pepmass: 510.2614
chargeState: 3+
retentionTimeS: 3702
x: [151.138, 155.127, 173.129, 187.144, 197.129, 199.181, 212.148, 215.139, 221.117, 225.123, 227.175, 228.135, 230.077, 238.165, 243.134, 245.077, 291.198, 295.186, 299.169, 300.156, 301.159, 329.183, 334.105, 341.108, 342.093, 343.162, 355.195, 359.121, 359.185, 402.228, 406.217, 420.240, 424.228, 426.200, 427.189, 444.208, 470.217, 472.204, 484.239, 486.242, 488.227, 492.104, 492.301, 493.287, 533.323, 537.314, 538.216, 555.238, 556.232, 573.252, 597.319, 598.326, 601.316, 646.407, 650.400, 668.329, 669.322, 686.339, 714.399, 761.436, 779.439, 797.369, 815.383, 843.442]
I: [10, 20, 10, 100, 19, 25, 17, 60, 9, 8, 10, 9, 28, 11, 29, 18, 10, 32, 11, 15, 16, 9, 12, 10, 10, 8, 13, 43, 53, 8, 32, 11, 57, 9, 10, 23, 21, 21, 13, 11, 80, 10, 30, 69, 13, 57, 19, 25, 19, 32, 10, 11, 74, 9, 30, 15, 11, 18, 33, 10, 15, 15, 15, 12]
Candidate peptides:
- TLNDELEIIEGM[+15.9949]K[+8.0142] (0.99)
Modifications: oxidation on M12 and a heavy SILAC label on K13; Elemental formula: C58[13C]6H109N13[15N]2O25S; Error: +2.7 ppm; Matched intensity: 74%; Cleavages seen: 10 of 12; Source protein: 60 kDa heat shock protein, mitochondrial (HSPD1, P10809); Position in protein: 206-218; Species: Homo sapiens; Observed mass: 1527.762 Da
Identified fragments:
  155.127 y1
  187.144 a2
  197.129 b2-H2O
  199.181 int II-CO
  215.139 b2
  225.123 int EL-H2O
  227.175 int II
  228.135 int LN
  230.077 int ND
  238.165 y2-CH4SO
  243.134 int EL
  245.077 int DE
  295.186 y3-CH4SO
  300.156 int IEG
  301.159 y5^2
  329.183 b3
  334.105 int EGM[+15.9949]
  341.108 int NDE-H2O
  343.162 int LND
  359.121 int NDE
  359.185 y3
  424.228 y4-CH4SO
  426.200 b4-H2O
  444.208 b4
  470.217 y4-H2O
  472.204 int LNDE
  488.227 y4
  537.314 y5-CH4SO
  555.238 b5-H2O
  573.252 b5
  601.316 y5
  650.400 y6-CH4SO
  668.329 b6-H2O
  686.339 b6
  714.399 y6
  779.439 y7-CH4SO
  797.369 b7-H2O
  815.383 b7
  843.442 y7

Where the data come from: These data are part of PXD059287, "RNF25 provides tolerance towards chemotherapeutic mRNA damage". The sample was taken from Homo sapiens. Experimental condition: strain: HAP1; material: cells; dose: 5 µM; time: 4 hours; extract: diGly (ubiquitin remnant) peptide enrichment. The proteins were cleaved with trypsin. Fragmentation: HCD; instrument: Q Exactive Plus.